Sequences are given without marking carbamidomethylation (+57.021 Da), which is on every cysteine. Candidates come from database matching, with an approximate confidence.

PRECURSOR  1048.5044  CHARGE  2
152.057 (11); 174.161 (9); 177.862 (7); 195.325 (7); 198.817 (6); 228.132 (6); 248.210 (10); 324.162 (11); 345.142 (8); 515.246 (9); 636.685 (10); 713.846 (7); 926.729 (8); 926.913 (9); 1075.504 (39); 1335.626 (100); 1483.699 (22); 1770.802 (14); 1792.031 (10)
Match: AVTDQVFPYPLNMTDEQK
Estimated probability: 0.60
Competing matches: none
Peaks accounted for:
152.057 (11) n/a; 174.161 (9) n/a; 177.862 (7) n/a; 195.325 (7) n/a; 198.817 (6) n/a; 228.132 (6) internal-QV; 248.210 (10) n/a; 324.162 (11) n/a; 345.142 (8) internal-TDQ; 515.246 (9) b5; 636.685 (10) n/a; 713.846 (7) n/a; 926.729 (8) n/a; 926.913 (9) n/a; 1075.504 (39) y9; 1335.626 (100) y11; 1483.699 (22) n/a; 1770.802 (14) n/a; 1792.031 (10) n/a

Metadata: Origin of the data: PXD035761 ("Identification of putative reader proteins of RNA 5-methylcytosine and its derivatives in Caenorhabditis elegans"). Material from Caenorhabditis elegans was analysed. Experimental condition: material: whole worm lysate, RNA bait pulldown; time: gravid adult; medium: NGM plates with E. coli HB101. Digested with trypsin. MS/MS acquired on Q Exactive. Fragment peaks have been charge-reduced to 1+ wherever their charge could be determined.